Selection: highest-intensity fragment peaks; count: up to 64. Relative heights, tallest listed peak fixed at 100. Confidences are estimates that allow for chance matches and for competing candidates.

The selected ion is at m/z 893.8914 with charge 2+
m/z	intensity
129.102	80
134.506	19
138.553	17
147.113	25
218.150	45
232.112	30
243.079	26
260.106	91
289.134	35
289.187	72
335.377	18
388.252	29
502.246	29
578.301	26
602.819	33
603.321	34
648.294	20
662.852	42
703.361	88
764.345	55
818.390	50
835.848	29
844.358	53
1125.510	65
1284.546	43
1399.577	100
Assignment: VC[+57.0215]KNC[+57.0215]GSYN[+0.9840]GEEVAAK
Estimated confidence: confident, 99%
Modifications: carbamidomethylation on C2, carbamidomethylation on C5 and deamidation on N9
Chemical formula: C72H115N21O28S2
Theoretical neutral mass: 1785.7662 Da
Backbone bonds with an ion: 11 of 15
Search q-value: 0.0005
Protein: Large ribosomal subunit protein bL32 (rpmF, P66209)
Species: Staphylococcus aureus
Observed mass: 1785.768 Da
Residues whose order the peaks leave open: G6-Y8, G10-E12
Identified fragments:
y1	147.113
y2	218.150
y3	289.187
y4	388.252
y7	703.361
y8	818.390
y11	1125.510
y13	1399.577
y14²⁺	764.345
y15²⁺	844.358
b2	260.106
b4	502.246
y1-H2O	129.102
y15-NH3²⁺	835.848
a2	232.112
internal C[+57.0215]K	289.134

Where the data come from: Taxonomy: Staphylococcus aureus. Cytoplasmic protein extracts from cells grown 6 h, trypsin digestion, label-free spectral count nanoLC-MS/MS (TripleTOF 5600 or Q Exactive), in triplicate. The protein sample was treated with trypsin for digestion.